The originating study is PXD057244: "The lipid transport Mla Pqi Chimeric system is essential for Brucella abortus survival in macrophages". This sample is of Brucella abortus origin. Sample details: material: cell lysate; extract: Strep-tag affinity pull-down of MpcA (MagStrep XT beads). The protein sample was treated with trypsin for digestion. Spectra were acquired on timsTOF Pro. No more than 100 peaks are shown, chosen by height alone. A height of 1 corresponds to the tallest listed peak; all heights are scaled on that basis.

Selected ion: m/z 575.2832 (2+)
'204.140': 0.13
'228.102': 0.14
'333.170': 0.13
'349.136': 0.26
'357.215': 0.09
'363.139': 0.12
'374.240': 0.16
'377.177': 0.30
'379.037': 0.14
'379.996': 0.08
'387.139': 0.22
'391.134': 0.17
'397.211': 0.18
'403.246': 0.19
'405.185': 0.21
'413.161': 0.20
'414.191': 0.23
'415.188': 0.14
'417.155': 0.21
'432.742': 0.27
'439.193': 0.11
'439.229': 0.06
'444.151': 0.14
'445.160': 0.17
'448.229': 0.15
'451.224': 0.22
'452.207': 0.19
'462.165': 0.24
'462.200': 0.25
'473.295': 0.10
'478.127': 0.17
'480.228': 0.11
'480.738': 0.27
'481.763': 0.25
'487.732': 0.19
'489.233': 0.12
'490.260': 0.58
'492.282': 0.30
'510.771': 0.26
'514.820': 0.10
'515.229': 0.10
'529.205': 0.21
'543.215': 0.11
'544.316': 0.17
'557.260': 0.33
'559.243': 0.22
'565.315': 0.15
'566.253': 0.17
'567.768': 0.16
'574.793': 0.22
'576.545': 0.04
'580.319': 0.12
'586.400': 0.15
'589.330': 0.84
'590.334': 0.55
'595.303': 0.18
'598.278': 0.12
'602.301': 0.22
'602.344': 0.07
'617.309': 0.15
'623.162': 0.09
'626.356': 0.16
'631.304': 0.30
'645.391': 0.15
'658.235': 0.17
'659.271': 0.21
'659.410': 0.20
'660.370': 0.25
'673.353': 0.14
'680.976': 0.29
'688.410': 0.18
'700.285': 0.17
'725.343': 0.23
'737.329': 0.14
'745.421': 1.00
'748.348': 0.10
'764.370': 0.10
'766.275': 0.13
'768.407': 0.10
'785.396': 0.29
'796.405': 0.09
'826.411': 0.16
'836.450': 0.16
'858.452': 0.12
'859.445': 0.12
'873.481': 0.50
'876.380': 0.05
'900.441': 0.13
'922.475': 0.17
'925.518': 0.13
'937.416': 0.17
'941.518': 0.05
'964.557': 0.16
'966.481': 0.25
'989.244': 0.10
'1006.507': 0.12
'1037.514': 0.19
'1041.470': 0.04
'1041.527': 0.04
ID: EM[Oxidation]QGVVIDSR (high, 99%)
Mods: oxidation on M2
Molecular formula: C46H80N14O18S
Precursor mass error: +2.0 ppm
Intensity explained: 24%
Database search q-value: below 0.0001
From protein: ABC transporter, periplasmic substrate-binding protein (BruAb1_1026, Q57DA8)
Protein's organism: Brucella abortus
Measured neutral mass: 1148.552 Da
Peak assignments:
y3: 377.177
b3-H2O: 387.139
b4-H2O: 444.151
b4: 462.165
y4: 490.260
b5-H2O: 543.215
y5: 589.330
y5 M+1: 590.334
y7: 745.421
y8: 873.481